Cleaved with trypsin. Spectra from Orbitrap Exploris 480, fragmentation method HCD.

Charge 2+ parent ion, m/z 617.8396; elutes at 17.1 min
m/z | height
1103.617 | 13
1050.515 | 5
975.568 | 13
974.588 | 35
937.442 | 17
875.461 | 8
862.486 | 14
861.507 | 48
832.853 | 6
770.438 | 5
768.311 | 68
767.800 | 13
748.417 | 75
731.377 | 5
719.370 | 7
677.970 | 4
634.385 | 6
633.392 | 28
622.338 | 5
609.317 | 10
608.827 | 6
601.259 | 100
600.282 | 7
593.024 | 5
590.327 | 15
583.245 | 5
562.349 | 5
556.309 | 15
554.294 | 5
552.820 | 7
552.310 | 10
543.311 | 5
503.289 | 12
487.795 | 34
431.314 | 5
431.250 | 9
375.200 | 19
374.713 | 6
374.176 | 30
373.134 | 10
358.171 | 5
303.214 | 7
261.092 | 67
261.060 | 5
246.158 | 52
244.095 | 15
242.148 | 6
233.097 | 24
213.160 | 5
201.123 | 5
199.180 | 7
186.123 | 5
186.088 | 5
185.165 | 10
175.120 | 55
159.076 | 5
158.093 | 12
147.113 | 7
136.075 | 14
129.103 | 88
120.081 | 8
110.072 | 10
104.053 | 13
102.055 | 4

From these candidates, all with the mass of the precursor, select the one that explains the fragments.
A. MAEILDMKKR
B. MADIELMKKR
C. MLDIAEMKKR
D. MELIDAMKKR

Selected: D, MELIDAMKKR. The b and y ion matches total 6 for A, 6 for B, 6 for C and 15 for D.

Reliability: 99%
Assigned peaks: 102.055 -> imm. E; 104.053 -> imm. M; 158.093 -> y1-NH3; 175.120 -> y1; 233.097 -> a2; 261.092 -> b2; 303.214 -> y2; 374.176 -> b3; 374.713 -> y6 2+; 431.250 -> y7 2+; 431.314 -> y3; 487.795 -> y8 2+; 543.311 -> y9-H2O 2+; 552.310 -> y9 2+; 562.349 -> y4; 608.827 -> precursor-H2O 2+; 609.317 -> precursor-NH3 2+; 633.392 -> y5; 731.377 -> y6-NH3; 748.417 -> y6; 861.507 -> y7; 974.588 -> y8; 1103.617 -> y9